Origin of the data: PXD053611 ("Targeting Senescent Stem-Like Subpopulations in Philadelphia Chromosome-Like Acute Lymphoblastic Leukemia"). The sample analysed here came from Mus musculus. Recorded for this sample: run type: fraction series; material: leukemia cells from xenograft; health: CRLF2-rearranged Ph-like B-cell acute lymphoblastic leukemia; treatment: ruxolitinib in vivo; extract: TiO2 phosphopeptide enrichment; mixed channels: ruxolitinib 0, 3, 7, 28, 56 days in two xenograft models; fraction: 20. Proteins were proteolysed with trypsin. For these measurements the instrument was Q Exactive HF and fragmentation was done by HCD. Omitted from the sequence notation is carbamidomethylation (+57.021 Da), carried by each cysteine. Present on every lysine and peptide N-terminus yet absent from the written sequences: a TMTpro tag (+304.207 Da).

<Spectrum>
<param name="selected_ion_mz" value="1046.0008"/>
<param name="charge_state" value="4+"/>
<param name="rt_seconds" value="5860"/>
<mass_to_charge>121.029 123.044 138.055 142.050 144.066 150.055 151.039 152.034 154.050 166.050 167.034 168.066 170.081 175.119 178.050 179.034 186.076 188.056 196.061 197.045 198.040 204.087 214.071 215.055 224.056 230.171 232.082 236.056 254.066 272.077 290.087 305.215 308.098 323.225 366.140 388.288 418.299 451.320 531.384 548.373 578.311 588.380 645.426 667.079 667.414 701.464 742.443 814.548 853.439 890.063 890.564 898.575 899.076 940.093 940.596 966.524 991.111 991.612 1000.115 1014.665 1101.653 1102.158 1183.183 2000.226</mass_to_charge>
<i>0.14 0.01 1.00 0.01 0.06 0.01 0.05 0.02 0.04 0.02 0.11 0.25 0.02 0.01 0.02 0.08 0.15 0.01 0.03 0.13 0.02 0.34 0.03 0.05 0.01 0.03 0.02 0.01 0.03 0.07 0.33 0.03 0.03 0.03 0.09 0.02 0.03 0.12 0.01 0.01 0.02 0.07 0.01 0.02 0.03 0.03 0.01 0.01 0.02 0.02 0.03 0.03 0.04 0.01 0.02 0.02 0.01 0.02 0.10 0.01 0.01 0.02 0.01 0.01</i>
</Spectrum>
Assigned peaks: 451.320 (y1 +K); 588.380 (y2 +H); 701.464 (y3 +L); 814.548 (y4 +L); 1014.665 (y6 +SL); 418.299 (b1 +L); 531.384 (b2 +L); 645.426 (b3 +N); 138.055 (oxonium HexNAc fragment); 144.066 (oxonium HexNAc fragment); 168.066 (oxonium HexNAc-2H2O); 186.076 (oxonium HexNAc-H2O); 204.087 (oxonium HexNAc); 366.140 (oxonium HexHexNAc); 667.079 (Y1^3); 898.575 (Y0^2); 1000.115 (Y1^2); 1101.653 (Y2^2); 305.215 (whole tag); 667.414 (Y1^3 M+1); 899.076 (Y0^2 M+1); 1102.158 (Y2^2 M+1)
Interpretation: LLNHSLLLHK plus an N-glycan near 2385 Da; its composition is open 0.90
Precursor neutral mass: 4179.974 Da